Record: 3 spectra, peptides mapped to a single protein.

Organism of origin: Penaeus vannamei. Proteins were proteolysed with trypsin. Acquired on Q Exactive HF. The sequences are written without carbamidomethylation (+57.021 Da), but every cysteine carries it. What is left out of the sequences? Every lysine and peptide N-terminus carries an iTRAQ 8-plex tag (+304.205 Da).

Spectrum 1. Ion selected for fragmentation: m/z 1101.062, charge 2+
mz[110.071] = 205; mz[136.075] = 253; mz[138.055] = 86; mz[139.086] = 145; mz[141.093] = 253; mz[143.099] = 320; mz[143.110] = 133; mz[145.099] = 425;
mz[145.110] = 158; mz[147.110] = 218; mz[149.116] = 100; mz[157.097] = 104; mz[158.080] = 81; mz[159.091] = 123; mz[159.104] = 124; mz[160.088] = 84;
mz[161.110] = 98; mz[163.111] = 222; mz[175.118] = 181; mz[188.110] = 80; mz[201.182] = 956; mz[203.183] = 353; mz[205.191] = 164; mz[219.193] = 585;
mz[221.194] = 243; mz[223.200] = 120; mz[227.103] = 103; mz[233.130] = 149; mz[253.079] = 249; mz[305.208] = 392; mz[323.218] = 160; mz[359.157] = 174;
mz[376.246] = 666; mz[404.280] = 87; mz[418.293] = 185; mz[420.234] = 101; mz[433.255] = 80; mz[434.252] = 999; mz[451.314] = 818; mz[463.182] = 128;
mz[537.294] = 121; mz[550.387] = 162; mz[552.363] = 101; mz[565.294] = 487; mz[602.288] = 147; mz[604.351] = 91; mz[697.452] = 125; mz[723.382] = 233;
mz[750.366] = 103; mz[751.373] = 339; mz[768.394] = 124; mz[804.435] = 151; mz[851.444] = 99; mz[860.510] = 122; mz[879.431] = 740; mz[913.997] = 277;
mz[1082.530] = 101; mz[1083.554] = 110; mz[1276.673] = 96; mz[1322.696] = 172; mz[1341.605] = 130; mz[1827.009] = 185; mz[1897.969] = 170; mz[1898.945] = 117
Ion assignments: 451.314 y1 | 550.387 y2 | 697.452 y3 | 860.510 y4 | 1322.696 y8 | 434.252 b1 | 565.294 b2 | 751.373 b3 | 879.431 b4 | 1341.605 b8 | 537.294 a2 | 723.382 a3 | 463.182 internal-PYSD | 136.075 imm(Y) | 159.091 imm(W)
Peptide candidates:
  EMWQPYSDYFVK (confidence 99%)

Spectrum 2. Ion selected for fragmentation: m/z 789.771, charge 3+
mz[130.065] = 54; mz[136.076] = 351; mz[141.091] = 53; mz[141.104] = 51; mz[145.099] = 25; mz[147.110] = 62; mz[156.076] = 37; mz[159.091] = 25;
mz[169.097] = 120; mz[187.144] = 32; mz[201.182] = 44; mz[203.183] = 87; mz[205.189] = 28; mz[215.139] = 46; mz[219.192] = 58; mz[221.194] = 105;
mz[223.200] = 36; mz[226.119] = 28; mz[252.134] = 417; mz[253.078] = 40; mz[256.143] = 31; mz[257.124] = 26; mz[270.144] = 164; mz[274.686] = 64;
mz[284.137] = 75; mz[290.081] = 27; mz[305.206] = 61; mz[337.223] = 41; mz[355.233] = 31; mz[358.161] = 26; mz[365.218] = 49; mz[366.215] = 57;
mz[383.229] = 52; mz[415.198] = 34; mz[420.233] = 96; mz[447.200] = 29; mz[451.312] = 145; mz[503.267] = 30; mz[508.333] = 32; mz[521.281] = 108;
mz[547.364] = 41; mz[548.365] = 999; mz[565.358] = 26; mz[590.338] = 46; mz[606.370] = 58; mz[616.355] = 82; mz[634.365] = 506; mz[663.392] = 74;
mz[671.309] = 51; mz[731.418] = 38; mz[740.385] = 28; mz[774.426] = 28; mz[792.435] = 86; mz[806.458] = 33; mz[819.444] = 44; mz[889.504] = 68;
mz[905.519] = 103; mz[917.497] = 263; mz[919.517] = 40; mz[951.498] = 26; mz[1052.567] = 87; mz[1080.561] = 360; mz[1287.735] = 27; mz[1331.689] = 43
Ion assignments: 451.312 y1 | 548.365 y2 | 274.686 y2++ | 663.392 y3 | 792.435 y4 | 905.519 y5 | 1287.735 y9 | 420.233 b1 | 521.281 b2 | 634.365 b3 | 731.418 b4 | 917.497 b5 | 1080.561 b6 | 774.426 y4-H2O | 503.267 b2-H2O | 616.355 b3-H2O | 1331.689 b9-H2O | 606.370 a3 | 889.504 a5 | 1052.567 a6 | 169.097 internal-PA | 187.144 internal-TL-CO | 215.139 internal-TL | 252.134 internal-PAT-H2O | 256.143 internal-PW-CO | 270.144 internal-PAT | 284.137 internal-PW | 447.200 internal-PWY | 136.076 imm(Y) | 159.091 imm(W)
Peptide candidates:
  DTLPWYPATILEDPK (confidence 99%)

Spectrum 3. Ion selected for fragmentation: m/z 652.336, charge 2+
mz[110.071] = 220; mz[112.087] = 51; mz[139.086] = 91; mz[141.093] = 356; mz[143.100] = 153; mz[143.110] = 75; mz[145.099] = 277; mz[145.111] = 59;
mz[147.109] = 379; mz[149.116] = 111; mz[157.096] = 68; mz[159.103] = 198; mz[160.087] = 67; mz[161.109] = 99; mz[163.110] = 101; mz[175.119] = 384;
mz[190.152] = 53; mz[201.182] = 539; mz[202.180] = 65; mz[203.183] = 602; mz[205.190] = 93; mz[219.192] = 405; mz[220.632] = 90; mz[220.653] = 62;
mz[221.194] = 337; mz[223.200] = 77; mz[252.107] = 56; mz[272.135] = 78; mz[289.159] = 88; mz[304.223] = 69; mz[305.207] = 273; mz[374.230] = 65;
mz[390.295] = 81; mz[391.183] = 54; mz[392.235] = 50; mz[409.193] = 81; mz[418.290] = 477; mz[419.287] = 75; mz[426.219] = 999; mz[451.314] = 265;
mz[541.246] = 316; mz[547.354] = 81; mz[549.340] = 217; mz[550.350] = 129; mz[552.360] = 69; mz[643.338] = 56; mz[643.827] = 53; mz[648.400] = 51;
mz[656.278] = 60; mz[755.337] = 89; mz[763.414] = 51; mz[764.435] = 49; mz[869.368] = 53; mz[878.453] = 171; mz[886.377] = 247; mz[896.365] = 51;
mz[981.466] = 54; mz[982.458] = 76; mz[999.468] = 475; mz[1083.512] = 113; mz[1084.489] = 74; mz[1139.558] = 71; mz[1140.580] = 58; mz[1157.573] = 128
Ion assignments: 175.119 y1 | 289.159 y2 | 426.219 y3 | 541.246 y4 | 656.278 y5 | 755.337 y6 | 886.377 y7 | 418.290 b1 | 549.340 b2 | 648.400 b3 | 763.414 b4 | 878.453 b5 | 272.135 y2-NH3 | 409.193 y3-NH3 | 869.368 y7-NH3 | 390.295 a1 | 643.338 p-H2O++ | 643.827 p-NH3++ | 110.071 imm(H) | 112.087 imm(R-NH3)
Peptide candidates:
  LMVDDHNR (confidence 99%)

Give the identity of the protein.
Glucosylceramidase (C7M84_019076, A0A3R7MJ37).

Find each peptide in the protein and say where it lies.
EMWQPYSDYFVK (226-237), LMVDDHNR (299-306), DTLPWYPATILEDPK (307-321).

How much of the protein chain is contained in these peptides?
The covered part amounts to 35 of 537 residues (7%).